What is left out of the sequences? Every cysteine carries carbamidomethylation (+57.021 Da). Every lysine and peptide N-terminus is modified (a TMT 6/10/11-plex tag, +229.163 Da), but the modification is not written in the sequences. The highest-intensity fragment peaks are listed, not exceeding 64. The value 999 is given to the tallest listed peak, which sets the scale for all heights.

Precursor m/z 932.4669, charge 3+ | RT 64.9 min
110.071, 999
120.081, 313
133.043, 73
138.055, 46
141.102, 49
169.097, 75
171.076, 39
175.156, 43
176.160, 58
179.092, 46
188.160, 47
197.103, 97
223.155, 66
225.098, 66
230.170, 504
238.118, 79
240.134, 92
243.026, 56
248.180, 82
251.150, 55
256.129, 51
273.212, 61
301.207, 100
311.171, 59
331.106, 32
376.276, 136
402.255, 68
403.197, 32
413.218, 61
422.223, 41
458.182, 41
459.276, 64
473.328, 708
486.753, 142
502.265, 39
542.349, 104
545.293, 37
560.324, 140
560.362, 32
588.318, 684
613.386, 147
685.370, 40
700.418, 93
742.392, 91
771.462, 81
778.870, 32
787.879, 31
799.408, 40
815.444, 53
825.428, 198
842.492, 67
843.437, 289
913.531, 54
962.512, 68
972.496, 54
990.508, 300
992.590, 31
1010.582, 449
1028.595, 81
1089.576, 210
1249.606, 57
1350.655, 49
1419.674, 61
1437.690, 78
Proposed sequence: ATGEPGTFVCTSHLPAAASAS(+79.97)PK [highly likely]; or ATGEPGTFVCTSHLPAAAS(+79.97)ASPK [less likely]
Theoretical neutral mass: 2794.3767 Da | Precursor error: +0.8 ppm | Share of listed intensity explained: 88% | Source protein: MICAL-like protein 2 (MICALL2, Q8IY33) | Location: 229-251
Peak identities for the leading candidate: 376.276 -> y1+; 473.328 -> y2+; 301.207 -> b1+; 402.255 -> b2+; 459.276 -> b3+; 588.318 -> b4+; 685.370 -> b5+; 742.392 -> b6+; 843.437 -> b7+; 990.508 -> b8+; 1089.576 -> b9+; 1249.606 -> b10+; 1350.655 -> b11+; 1437.690 -> b12+; 787.879 -> b13++; 542.349 -> y3-H3PO4+; 613.386 -> y4-H3PO4+; 700.418 -> y5-H3PO4+; 771.462 -> y6-H3PO4+; 842.492 -> y7-H3PO4+; 913.531 -> y8-H3PO4+; 1010.582 -> y9-H3PO4+; 825.428 -> b7-H2O+; 972.496 -> b8-H2O+; 1419.674 -> b12-H2O+; 778.870 -> b13-H2O++; 273.212 -> a1+; 560.324 -> a4+; 815.444 -> a7+; 962.512 -> a8+; 141.102 -> internal-PA-CO; 169.097 -> internal-PA; 197.103 -> internal-SH-CO; 223.155 -> internal-HL-CO; 225.098 -> internal-SH; 238.118 -> internal-PGT-H2O; 240.134 -> internal-PAA; 251.150 -> internal-HL; 256.129 -> internal-PGT; 311.171 -> internal-PAAA; 403.197 -> internal-PGTF; 502.265 -> internal-PGTFV; 110.071 -> immonium H; 120.081 -> immonium F; 133.043 -> immonium C(cam); 230.170 -> whole tag

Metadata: The sample originates from Homo sapiens. The protease here was trypsin. The experiment used Q Exactive as its mass spectrometer.